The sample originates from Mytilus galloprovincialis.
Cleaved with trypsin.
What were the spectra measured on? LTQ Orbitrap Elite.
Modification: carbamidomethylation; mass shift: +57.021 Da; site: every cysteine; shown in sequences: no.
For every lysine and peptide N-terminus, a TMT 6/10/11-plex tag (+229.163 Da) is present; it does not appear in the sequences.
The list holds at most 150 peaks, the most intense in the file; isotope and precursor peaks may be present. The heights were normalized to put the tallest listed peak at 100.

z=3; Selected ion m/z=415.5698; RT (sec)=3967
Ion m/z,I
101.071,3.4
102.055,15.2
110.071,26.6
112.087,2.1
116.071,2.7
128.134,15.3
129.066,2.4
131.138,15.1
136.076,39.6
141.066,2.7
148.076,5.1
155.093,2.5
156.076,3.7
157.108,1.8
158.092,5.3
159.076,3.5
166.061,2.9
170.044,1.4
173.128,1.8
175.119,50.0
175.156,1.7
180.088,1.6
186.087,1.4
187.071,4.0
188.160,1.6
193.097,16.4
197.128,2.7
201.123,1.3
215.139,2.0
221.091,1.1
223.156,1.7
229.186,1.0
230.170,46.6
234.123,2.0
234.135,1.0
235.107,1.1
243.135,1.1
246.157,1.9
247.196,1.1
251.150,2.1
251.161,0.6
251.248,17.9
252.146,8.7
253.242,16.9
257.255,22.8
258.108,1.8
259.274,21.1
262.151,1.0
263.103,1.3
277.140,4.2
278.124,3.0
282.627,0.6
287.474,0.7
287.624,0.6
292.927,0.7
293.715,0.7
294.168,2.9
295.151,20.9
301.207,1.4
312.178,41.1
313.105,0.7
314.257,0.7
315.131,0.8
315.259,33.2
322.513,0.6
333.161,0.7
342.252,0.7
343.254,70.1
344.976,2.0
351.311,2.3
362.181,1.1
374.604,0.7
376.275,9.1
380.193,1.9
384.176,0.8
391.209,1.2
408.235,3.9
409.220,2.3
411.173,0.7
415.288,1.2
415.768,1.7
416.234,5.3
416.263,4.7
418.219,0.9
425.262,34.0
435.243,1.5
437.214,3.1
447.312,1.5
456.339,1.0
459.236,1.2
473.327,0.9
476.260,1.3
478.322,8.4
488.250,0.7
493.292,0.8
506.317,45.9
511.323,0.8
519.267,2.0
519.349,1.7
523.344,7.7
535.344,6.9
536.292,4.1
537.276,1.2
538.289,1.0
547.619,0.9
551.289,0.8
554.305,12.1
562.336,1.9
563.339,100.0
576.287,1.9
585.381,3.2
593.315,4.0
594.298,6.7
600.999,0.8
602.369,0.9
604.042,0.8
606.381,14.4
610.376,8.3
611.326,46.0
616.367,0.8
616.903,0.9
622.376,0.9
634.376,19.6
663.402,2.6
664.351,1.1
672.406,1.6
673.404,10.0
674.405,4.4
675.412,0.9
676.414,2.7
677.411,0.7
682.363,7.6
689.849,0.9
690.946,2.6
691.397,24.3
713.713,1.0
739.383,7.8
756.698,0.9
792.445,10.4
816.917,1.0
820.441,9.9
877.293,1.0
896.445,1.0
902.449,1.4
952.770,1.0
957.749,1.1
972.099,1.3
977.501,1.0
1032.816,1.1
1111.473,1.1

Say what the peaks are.
| m/z | ion |
|---|---|
| 101.071 | internal GA-CO |
| 102.055 | imm(E) |
| 110.071 | imm(H) |
| 112.087 | imm(R-NH3) |
| 128.134 | tag reporter |
| 129.066 | internal GA |
| 131.138 | tag reporter |
| 136.076 | imm(Y) |
| 157.108 | y(1)-H2O |
| 158.092 | y(1)-NH3 |
| 159.076 | internal GE-CO |
| 175.119 | y(1) |
| 186.087 | internal GAG |
| 187.071 | internal GE |
| 193.097 | internal YG-CO |
| 215.139 | internal EI-CO |
| 221.091 | internal YG |
| 223.156 | internal IH-CO |
| 230.170 | tag ion |
| 243.135 | internal EI |
| 251.150 | internal IH |
| 258.108 | internal AGE |
| 294.168 | y(2)-H2O |
| 295.151 | y(2)-NH3 |
| 312.178 | y(2) |
| 315.131 | internal GAGE |
| 315.259 | a(1) |
| 343.254 | b(1) |
| 362.181 | internal EIH-H2O |
| 380.193 | internal EIH |
| 408.235 | y(3)-NH3 |
| 425.262 | y(3) |
| 437.214 | internal GEIH |
| 478.322 | a(2) |
| 506.317 | b(2) |
| 535.344 | a(3) |
| 536.292 | y(4)-H2O |
| 537.276 | y(4)-NH3 |
| 554.305 | y(4) |
| 563.339 | b(3) |
| 593.315 | y(5)-H2O |
| 594.298 | y(5)-NH3 |
| 606.381 | a(4) |
| 611.326 | y(5) |
| 616.367 | b(4)-H2O |
| 634.376 | b(4) |
| 663.402 | a(5) |
| 664.351 | y(6)-H2O |
| 682.363 | y(6) |
| 691.397 | b(5) |
| 739.383 | y(7) |
| 792.445 | a(6) |
| 820.441 | b(6) |
| 902.449 | y(8) |

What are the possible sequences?
  LYGAGEIHR (confident)

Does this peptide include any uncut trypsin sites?
None present.